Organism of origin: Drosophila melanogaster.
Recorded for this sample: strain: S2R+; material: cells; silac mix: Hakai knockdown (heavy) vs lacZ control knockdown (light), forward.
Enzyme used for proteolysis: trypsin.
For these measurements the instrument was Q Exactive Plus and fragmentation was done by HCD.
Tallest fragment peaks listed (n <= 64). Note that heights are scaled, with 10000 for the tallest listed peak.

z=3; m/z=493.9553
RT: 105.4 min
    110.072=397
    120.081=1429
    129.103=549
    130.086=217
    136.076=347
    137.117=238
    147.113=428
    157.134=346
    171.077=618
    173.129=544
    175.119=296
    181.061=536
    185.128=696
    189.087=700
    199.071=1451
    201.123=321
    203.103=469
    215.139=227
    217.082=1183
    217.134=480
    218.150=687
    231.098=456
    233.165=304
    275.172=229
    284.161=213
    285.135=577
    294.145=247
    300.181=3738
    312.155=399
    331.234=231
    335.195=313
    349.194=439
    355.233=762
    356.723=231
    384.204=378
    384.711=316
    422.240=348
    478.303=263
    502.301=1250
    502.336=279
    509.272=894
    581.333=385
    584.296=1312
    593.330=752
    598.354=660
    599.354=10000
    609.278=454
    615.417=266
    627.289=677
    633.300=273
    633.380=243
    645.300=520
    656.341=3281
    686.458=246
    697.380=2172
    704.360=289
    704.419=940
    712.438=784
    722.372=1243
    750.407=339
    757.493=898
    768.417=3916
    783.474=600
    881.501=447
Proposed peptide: K[Label:13C(6)15N(2)]M[Oxidation]TAAGLALPFGLR[Label:13C(6)15N(4)] (99%)
Modifications: a heavy SILAC label on K1, oxidation on M2 and a heavy SILAC label on R14; Elemental formula: C54[13C]12H112N12[15N]6O17S; Calculated mass: 1478.8398 Da; Share of listed intensity explained: 54%; Bond coverage: 7 of 13; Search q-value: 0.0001; Protein's organism: Drosophila melanogaster; Measured neutral mass: 1478.844 Da
Identified fragments: 185.128 -> y1 +R[Label:13C(6)15N(4)]; 355.233 -> y3 +GL; 502.301 -> y4 +F; 599.354 -> y5 +P; 300.181 -> y5^2+; 712.438 -> y6 +L; 356.723 -> y6^2+; 783.474 -> y7 +A; 584.296 -> b6; 697.380 -> b7 +L; 349.194 -> b7^2+; 768.417 -> b8 +A; 384.711 -> b8^2+; 881.501 -> b9 +L; 633.380 -> b7-64; 704.419 -> b8-64; 750.407 -> b8-18; 120.081 -> immonium F